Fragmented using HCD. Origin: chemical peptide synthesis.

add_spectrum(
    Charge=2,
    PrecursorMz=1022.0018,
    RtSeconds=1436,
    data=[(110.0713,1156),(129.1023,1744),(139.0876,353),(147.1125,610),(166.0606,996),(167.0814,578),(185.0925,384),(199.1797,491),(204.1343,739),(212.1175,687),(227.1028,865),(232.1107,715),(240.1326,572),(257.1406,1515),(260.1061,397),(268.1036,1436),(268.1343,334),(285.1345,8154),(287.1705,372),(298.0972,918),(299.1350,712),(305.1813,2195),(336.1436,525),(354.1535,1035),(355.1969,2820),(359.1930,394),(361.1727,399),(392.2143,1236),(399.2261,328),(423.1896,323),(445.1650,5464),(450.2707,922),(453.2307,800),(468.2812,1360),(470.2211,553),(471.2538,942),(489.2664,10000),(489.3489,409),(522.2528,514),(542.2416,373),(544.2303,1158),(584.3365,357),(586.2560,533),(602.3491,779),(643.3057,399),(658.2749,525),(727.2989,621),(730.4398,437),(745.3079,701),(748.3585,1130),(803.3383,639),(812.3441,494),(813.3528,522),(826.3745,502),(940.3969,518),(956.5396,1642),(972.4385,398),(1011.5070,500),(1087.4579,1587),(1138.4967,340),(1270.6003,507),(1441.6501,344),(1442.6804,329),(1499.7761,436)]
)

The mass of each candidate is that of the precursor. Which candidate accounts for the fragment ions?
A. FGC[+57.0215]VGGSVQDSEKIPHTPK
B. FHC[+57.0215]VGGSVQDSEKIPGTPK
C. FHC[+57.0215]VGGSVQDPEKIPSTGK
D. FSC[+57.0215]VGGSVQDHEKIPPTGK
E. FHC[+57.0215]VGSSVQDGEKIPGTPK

FHC[+57.0215]VGGSVQDPEKIPSTGK, candidate C. b and y ions that find a matching peak: 1 for A, 10 for B, 17 for C, 3 for D and 5 for E.

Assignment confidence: 99%
Ion assignments: 489.2664 -> y5, 285.1345 -> b2, 445.1650 -> b3, 355.1969 -> internal PEK, 305.1813 -> y3, 129.1023 -> y1-H2O, 956.5396 -> y9, 1087.4579 -> b10, 257.1406 -> a2, 468.2812 -> internal PEKI, 392.2143 -> y4, 544.2303 -> b4, 110.0713 -> imm H, 471.2538 -> y5-H2O, 298.0972 -> internal HC[+57.0215], 227.1028 -> internal PE, 602.3491 -> y6, 204.1343 -> y2, 232.1107 -> internal C[+57.0215]V-CO, 745.3079 -> b7, 727.2989 -> b7-H2O, 147.1125 -> y1, 167.0814 -> internal PS-H2O, 470.2211 -> internal DPEK, 658.2749 -> b6, 730.4398 -> y7, 1499.7761 -> y15, 972.4385 -> b9, 260.1061 -> internal C[+57.0215]V, 185.0925 -> internal PS, 287.1705 -> y3-H2O, 584.3365 -> y6-H2O, 1441.6501 -> b13, 399.2261 -> internal IPST